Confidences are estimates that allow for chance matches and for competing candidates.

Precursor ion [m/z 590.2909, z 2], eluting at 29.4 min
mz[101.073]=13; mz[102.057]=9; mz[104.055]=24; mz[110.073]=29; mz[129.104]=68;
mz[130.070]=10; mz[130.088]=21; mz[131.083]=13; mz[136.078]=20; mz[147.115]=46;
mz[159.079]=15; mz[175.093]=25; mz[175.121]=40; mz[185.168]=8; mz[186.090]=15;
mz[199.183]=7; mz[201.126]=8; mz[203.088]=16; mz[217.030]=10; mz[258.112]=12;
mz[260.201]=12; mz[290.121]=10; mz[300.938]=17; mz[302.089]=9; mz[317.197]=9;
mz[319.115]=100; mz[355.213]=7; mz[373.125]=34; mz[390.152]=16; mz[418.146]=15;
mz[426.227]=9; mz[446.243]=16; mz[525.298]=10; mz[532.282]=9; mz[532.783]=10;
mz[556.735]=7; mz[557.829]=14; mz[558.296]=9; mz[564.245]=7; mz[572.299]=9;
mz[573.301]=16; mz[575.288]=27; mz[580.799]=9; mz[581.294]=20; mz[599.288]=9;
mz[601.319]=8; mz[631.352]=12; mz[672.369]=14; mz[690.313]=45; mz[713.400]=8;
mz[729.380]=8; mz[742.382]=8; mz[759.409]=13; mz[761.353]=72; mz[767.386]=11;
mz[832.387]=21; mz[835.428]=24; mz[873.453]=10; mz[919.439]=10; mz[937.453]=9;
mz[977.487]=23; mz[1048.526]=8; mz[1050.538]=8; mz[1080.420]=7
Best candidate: MASMQVQQEK
Certainty: 0.99
Modified residues: none
Monoisotopic mass: 1178.5424 Da
Mass error: +21.1 ppm
Cleavages seen: 7 of 9
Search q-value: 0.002
Measured neutral mass: 1178.567 Da
Specificity: one end was not made by the enzyme
What each peak is:
* 129.104 = y1-H2O
* 147.115 = y1
* 175.093 = a2
* 104.055 = immonium M
* 977.487 = y8
* 130.088 = y1-NH3
* 203.088 = b2
* 101.073 = immonium Q
* 759.409 = y6
* 631.352 = y5
* 290.121 = b3
* 102.057 = immonium E
* 532.282 = y4
* 742.382 = y6-NH3
* 1048.526 = y9

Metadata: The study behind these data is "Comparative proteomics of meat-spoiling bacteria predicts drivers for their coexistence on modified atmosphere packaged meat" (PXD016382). Sample details: material: bacterial cells; medium: meat simulation medium; time: exponential growth phase. For digestion, trypsin was used. Peptides were fragmented with HCD and the spectra were recorded on Q Exactive HF-X.